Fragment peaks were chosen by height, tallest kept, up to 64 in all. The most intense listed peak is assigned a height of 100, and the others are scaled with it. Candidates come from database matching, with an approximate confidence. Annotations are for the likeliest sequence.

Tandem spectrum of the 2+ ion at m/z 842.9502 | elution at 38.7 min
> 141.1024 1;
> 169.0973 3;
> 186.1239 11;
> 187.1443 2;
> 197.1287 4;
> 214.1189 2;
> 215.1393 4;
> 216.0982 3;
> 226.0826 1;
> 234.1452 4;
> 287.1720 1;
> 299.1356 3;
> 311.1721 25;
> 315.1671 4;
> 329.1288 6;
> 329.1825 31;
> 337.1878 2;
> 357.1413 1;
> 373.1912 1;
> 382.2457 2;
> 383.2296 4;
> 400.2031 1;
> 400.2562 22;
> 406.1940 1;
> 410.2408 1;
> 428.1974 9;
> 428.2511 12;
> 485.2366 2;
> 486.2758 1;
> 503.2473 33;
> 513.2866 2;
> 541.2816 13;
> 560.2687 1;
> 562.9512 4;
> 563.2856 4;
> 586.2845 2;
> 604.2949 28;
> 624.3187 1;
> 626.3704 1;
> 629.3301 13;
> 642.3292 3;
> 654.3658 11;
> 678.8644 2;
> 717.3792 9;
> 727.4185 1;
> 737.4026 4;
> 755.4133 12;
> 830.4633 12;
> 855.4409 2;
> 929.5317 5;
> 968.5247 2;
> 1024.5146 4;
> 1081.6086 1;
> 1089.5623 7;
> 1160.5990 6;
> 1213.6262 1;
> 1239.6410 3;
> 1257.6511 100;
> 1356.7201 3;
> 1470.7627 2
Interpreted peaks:
234.1452 → y2
406.1940 → y4
503.2473 → y5
604.2949 → y6
717.3792 → y7
830.4633 → y8
929.5317 → y9
1089.5623 → y10
1160.5990 → y11
1257.6511 → y12
629.3301 → y12++
1356.7201 → y13
678.8644 → y13++
1470.7627 → y14
215.1393 → b2
329.1825 → b3
428.2511 → b4
855.4409 → b8
968.5247 → b9
1081.6086 → b10
485.2366 → y5-H2O
586.2845 → y6-H2O
1239.6410 → y12-H2O
197.1287 → b2-H2O
311.1721 → b3-H2O
410.2408 → b4-H2O
187.1443 → a2
400.2562 → a4
141.1024 → int(PA-CO)
169.0973 → int(PA)
186.1239 → int(NV-CO)
214.1189 → int(NV)
216.0982 → int(TN)
315.1671 → int(TNV)
329.1288 → int(PAC[+57.0215])
357.1413 → int(PGDS)
373.1912 → int(C[+57.0215]VL)
428.1974 → int(VPAC[+57.0215])
486.2758 → int(C[+57.0215]VLI)
541.2816 → int(PAC[+57.0215]VL)
654.3658 → int(PAC[+57.0215]VLI)
ID: LTNVPAC[+57.0215]VLITPGDSK (0.99)
Modifications: carbamidomethylation on C7 | Chemical formula: C73H125N19O24S | Calculated mass: 1683.8866 Da | Mass error: -0.4 ppm | Explained intensity: 88% | Backbone bonds with an ion: 12 of 15 | Protein match: Proline-rich protein 11 (PRR11, Q96HE9) | Protein positions: 155-170

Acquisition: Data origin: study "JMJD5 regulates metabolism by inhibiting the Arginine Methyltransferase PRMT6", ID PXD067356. The study covers Homo sapiens and Mus musculus. Sample details: genotype: JMJD5 catalytically dead mutant. Protein digestion was performed with trypsin. Note that the data were acquired on Orbitrap Fusion Lumos with HCD fragmentation.